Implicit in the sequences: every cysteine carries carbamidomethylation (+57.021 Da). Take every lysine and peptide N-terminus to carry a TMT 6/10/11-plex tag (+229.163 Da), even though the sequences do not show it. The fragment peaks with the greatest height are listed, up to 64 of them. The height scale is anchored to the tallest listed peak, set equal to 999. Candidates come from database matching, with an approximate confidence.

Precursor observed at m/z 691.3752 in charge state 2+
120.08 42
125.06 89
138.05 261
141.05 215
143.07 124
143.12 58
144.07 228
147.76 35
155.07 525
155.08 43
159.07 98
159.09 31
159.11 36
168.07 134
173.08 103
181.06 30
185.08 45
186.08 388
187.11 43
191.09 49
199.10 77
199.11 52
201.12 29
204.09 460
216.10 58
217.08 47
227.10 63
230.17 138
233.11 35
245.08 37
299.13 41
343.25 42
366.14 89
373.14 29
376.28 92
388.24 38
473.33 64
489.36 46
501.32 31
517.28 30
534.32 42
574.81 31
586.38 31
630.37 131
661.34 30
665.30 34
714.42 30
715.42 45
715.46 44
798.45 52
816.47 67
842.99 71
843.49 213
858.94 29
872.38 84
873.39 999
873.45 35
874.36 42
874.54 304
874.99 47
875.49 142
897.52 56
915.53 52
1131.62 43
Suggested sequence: GVTVETVFSVD
Posterior probability: 80%
Could also be: none in contention
Precursor neutral mass: 1380.736 Da
Fragment assignments: 120.08 [immonium F]; 230.17 [whole tag]; 233.11 [y2]; 586.38 [b4]; 715.42 [b5]; 798.45 [b6-H2O]; 816.47 [b6]; 897.52 [b7-H2O]; 915.53 [b7]; 1131.62 [b9-H2O]

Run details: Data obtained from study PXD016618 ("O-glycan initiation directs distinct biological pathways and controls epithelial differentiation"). Sampled organism(s): Homo sapiens. Sample details: run type: fraction series; strain: HaCaT; material: keratinocyte cell line; extract: Jacalin lectin enriched desialylated O-glycopeptides; method: TMT10plex, Orbitrap Fusion, HCD/ETD; mixed conditions: wild type, GALNT1 knockout, GALNT2 knockout, GALNT3 knockout (three clones each); fraction: high pH fraction 3. Cleaved with trypsin.